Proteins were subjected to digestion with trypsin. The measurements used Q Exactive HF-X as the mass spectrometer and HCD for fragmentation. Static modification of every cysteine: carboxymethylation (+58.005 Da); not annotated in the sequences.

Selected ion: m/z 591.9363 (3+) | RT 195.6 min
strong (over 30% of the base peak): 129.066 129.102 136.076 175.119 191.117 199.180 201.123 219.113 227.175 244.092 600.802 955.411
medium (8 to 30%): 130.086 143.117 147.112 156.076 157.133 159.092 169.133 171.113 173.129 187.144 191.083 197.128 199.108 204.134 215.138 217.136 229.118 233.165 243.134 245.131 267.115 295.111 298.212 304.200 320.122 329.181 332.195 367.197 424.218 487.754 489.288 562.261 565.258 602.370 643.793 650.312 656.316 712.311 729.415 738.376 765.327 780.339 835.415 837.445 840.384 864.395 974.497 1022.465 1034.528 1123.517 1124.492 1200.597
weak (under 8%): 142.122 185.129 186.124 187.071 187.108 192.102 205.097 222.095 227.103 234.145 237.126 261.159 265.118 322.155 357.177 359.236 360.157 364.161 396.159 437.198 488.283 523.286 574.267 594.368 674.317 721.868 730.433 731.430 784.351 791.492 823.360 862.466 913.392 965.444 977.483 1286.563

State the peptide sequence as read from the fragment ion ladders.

For precursor m/z 591.9363 and charge 3+: neutral mass 1772.787 Da.

y ions: C-terminus first, starting mass water plus a proton (19.018):
y1 147.112: +128.094 = K
y3 489.288: +342.176 = a gap that could be R + W
y4 650.312: +161.024 = C(+58.01)
y5 765.327: +115.015 = D
y6 864.395: +99.068 = V
y7 965.444: +101.049 = T
y8 1022.465: +57.021 = G
y9 1123.517: +101.052 = T
y10 1286.563: +163.046 = Y
From the last y ion to the intact peptide (MH+): 487.23 = residues not identified by this step

b series, N-terminal end first, starting from the mass of a proton (1.007):
b(n) 129.066: +128.059 = a gap that could be Q, or A + G
b(n) 244.092: +115.026 = D
b(n) 357.177: +113.085 = L/I
b(n) 1124.492: +767.315 = residues not identified by this step

Between the cleavages of b 357.177 and y 1286.563, by the precursor mass: 131.06 = M

Partial sequence: <gap 128.059>DLMYTGTVDC<gap 342.176>K. Each L may be isoleucine.

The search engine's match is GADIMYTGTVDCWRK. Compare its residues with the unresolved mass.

128.059: GA, 128.059 by calculation
342.176: WR, 342.180 by calculation
Calculated mass 1772.786 Da; observed 1772.787 Da.

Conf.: 99%
Interpreted peaks: [(129.066, "b2"), (129.102, "y1-H2O"), (130.086, "y1-NH3"), (136.076, "Imm-Y"), (147.112, "y1"), (159.092, "Imm-W"), (244.092, "b3"), (329.181, "a4"), (357.177, "b4"), (360.157, "DIM internal"), (396.159, "MYT internal"), (489.288, "y3"), (562.261, "y9 2+"), (643.793, "y10 2+"), (650.312, "y4"), (765.327, "y5"), (823.360, "y13 2+"), (864.395, "y6"), (965.444, "y7"), (1022.465, "y8"), (1123.517, "y9"), (1124.492, "b11"), (1286.563, "y10")]
Probably co-isolated: AFLIEPEHVNTVGYGK (3+), giving y2 204.134, b2 219.113, b3 332.195, y3 367.197, y4 424.218, y5 523.286, y7 738.376, y8 837.445, y9 974.497, y11 1200.597